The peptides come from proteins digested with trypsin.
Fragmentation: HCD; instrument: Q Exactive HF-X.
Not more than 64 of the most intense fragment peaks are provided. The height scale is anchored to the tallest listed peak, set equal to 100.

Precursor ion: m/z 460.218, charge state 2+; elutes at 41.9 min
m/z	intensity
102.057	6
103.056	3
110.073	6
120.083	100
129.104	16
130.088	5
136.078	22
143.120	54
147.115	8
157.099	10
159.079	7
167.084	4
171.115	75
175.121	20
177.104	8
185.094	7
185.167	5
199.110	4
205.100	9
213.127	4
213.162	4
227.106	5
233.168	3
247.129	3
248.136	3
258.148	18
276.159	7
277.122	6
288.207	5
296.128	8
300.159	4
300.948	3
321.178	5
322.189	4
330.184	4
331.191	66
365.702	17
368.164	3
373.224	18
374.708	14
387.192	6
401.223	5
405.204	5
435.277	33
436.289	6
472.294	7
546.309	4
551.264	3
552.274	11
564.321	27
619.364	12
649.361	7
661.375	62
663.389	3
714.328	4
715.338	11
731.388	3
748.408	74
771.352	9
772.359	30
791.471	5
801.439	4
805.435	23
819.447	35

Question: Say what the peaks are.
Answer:
102.06,Imm-E
120.08,Imm-F
129.10,y1-H2O
130.09,y1-NH3
136.08,Imm-Y
147.12,y1
177.10,a2
205.10,b2
258.15,y2-H2O
276.16,y2
368.16,b3
387.19,y3-H2O
405.20,y3
552.27,y4
715.34,y5
772.36,y6

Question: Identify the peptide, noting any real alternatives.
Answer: FGYFEEK (99%)
Likely interfering peptide: LGEFVPTR [z=2] - b2 171.12, y1 175.12, b3 300.16, y3 373.22, y4 472.29, y5 619.36, y6 748.41, y7 805.44